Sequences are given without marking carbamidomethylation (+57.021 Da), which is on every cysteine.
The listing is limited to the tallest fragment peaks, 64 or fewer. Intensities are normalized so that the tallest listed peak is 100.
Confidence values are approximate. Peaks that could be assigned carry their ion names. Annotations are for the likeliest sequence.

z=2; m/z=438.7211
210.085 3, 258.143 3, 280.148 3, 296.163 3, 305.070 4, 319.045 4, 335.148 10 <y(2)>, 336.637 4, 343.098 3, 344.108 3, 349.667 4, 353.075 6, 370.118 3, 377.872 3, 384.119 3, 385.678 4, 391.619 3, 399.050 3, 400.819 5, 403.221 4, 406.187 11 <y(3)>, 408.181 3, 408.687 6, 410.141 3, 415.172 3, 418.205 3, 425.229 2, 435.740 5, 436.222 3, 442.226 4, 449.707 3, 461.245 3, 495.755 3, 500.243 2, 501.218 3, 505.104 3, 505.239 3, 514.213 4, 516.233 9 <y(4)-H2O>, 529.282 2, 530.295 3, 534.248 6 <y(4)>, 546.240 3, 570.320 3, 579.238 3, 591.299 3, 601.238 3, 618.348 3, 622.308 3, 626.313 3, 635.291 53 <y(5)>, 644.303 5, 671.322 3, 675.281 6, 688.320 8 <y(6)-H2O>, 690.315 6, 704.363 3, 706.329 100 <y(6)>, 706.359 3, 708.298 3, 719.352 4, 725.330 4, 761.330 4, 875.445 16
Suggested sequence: AVATQACR
Assignment confidence: firm
Other candidates: none in contention
Mods: only the fixed ones | Calculated monoisotopic mass: 875.4283 Da | Mass error: -0.8 ppm | Matched intensity: 49% | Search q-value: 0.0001 | Protein match: Exopolyphosphatase GppA (CCNA_01686, A0A0H3C8J7) | Taxon: Caulobacter vibrioides | Observed mass: 875.428 Da | Order not shown by the fragments: A1-V2, C7-R8

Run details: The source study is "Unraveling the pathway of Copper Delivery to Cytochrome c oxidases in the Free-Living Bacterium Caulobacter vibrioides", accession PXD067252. Species sampled: Caulobacter vibrioides NA1000. Experimental condition: strain: NA1000; material: whole cells. Enzymatic digestion was performed using trypsin. Source instrument: timsTOF Pro.